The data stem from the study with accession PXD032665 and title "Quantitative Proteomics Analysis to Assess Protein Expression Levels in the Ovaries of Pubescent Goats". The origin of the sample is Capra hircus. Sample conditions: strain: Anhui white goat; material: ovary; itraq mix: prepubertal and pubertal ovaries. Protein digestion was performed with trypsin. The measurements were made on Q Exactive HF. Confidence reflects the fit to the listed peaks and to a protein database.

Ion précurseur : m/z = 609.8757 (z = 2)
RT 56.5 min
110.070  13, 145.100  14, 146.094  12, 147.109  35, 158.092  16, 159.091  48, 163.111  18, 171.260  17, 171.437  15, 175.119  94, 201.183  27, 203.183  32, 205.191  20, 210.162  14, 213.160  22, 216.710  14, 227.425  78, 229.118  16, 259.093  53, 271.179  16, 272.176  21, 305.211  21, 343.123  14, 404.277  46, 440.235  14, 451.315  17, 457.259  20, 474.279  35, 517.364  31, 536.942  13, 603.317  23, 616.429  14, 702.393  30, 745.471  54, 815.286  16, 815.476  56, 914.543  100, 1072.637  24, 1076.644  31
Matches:
#1 (itraq8)-VLVEWLR (95%)
PTMs: an iTRAQ 8-plex tag on the N-terminus
Formula: C51[13C]7H95N14[15N]O13
Calculated mass: 1217.7439 Da
Precursor error: -5.8 ppm
Measured neutral mass: 1217.737 Da
Residues the ladder does not order: W5-L6
Annotation:
110.070  13 [?], 145.100  14 [?], 146.094  12 [?], 147.109  35 [?], 158.092  16 [y1-NH3+], 159.091  48 [imm. W], 163.111  18 [?], 171.260  17 [?], 171.437  15 [?], 175.119  94 [y1+], 201.183  27 [?], 203.183  32 [?], 205.191  20 [?], 210.162  14 [?], 213.160  22 [LV internal], 216.710  14 [?], 227.425  78 [?], 229.118  16 [VE internal], 259.093  53 [?], 271.179  16 [y2-NH3+], 272.176  21 [?], 305.211  21 [whole tag], 343.123  14 [?], 404.277  46 [b1+], 440.235  14 [?], 451.315  17 [?], 457.259  20 [y3-NH3+], 474.279  35 [y3+], 517.364  31 [b2+], 536.942  13 [?], 603.317  23 [y4+], 616.429  14 [b3+], 702.393  30 [y5+], 745.471  54 [b4+], 815.286  16 [?], 815.476  56 [y6+], 914.543  100 [?], 1072.637  24 [?], 1076.644  31 [?]